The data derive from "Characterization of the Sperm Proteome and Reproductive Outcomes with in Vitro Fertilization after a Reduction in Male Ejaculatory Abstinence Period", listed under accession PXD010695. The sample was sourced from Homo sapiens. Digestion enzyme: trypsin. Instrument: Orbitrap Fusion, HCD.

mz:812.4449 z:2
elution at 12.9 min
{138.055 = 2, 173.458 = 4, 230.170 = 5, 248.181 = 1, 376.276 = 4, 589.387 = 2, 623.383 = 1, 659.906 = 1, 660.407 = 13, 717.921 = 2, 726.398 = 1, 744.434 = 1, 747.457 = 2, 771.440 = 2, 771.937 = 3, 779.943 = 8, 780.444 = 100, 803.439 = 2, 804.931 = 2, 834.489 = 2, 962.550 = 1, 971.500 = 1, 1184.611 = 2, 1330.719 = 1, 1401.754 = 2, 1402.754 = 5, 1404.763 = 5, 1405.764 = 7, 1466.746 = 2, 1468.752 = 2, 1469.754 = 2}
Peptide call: [Acetyl]-M[Oxidation]DK[TMT6plex]QSSAGGVK[TMT6plex]
Confidence in the match: 90%
Theoretical neutral mass: 1622.8704 Da
Bonds covered: 7 of 10
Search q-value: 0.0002
Stretches of unproven order: S6-A7, G8-V10
Assignments:
230.17,cleaved tag
376.28,y1
589.39,y4
660.41,y9++
717.92,y10++
726.40,b4-CH4SO
747.46,y6
780.44,precursor-CH4SO++
803.44,precursor-H2O++
834.49,y7
962.55,y8
971.50,b7-CH4SO
1184.61,b10-CH4SO